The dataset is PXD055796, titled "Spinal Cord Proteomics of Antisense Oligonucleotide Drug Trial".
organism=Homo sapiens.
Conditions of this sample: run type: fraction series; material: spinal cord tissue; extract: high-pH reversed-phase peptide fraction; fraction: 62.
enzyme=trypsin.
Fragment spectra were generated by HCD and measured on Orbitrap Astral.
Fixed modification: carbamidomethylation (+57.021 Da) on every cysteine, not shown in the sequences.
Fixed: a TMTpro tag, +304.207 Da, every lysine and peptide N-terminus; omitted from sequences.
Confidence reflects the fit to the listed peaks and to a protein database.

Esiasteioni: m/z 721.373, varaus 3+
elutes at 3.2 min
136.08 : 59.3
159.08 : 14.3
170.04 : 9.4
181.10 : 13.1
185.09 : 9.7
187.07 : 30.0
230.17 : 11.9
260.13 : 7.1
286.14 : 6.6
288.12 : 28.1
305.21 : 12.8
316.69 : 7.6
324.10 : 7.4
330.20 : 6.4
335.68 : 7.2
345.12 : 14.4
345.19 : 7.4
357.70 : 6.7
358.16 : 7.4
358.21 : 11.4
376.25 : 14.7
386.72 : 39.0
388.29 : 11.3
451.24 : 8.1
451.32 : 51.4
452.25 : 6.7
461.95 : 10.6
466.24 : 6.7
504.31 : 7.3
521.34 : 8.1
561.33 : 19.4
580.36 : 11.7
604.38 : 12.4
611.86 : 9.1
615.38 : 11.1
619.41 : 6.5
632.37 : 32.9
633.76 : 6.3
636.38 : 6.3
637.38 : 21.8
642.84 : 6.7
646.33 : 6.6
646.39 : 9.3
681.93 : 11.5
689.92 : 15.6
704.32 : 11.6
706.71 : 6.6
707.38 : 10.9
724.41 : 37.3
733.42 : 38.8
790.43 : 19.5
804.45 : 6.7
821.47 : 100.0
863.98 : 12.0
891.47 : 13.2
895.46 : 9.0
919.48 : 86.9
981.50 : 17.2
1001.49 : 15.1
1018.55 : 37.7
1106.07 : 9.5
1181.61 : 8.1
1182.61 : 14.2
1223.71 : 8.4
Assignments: 451.32 (y_1 +K) | 580.36 (y_2 +E) | 637.38 (y_3 +G) | 724.41 (y_4 +S) | 821.47 (y_5 +P) | 981.50 (y_6 +C) | 376.25 (b_1 +A) | 504.31 (b_2 +Q) | 561.33 (b_3 +G) | 632.37 (b_4 +A) | 733.42 (b_5 +T) | 790.43 (b_6 +G) | 919.48 (b_7 +E) | 1018.55 (b_8 +V) | 1181.61 (b_9 +Y) | 159.08 (internal-TG) | 185.09 (internal-PS) | 187.07 (internal-GE) | 286.14 (internal-GEV) | 288.12 (internal-TGE) | 324.10 (internal-YC) | 345.12 (internal-CPS) | 136.08 (imm. Y) | 305.21 (whole tag)
Candidates, best first:
  AQGATGEVYCPSGEK	almost certain, 99%
Modified residues: only the fixed ones
Theoretical neutral mass: 2161.0971 Da
Bond coverage: 14 of 14
Species: Homo sapiens